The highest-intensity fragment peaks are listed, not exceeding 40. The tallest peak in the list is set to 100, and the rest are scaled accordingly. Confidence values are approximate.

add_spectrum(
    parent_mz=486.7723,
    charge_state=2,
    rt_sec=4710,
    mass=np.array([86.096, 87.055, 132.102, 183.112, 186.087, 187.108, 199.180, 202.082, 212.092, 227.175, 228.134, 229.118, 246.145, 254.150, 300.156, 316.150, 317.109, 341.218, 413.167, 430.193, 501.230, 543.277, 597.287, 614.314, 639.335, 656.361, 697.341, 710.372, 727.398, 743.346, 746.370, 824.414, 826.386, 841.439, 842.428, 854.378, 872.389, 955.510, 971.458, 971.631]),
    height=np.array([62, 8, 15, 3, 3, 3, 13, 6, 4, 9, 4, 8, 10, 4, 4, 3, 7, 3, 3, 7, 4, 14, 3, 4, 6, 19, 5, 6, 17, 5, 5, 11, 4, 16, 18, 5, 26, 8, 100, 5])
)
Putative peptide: ILNSDLANL
How sure: 0.99
Also possible: nothing close
Mods: none; Calculated monoisotopic mass: 971.5288 Da; Mass error: +1.3 ppm; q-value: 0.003
Peaks accounted for:
y1+	132.102
y2+	246.145
y7+	746.370
b2+	227.175
b3+	341.218
b5+	543.277
b6+	656.361
b7+	727.398
b8+	841.439
y2-H2O+	228.134
y2-NH3+	229.118
y3-NH3+	300.156
y6-H2O+	614.314
y8-NH3+	842.428
b6-NH3+	639.335
b7-NH3+	710.372
b8-NH3+	824.414
a2+	199.180
int(AN)	186.087
int(NS)	202.082
int(SDL)	316.150
int(NSD)	317.109
int(LNSD)	430.193
imm. L/I	86.096
imm. N	87.055

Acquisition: In terms of species, the sample is from Homo sapiens. Sample details: run type: fraction series; strain: SK-N-MC expressing HLA-A*02:01; material: cells; health: Ewing sarcoma; treatment: untreated; extract: HLA class I peptides (bb7.2 immunoprecipitation); fraction: 2. Prep note: protease digestion skipped. Note that the instrument was Orbitrap Fusion.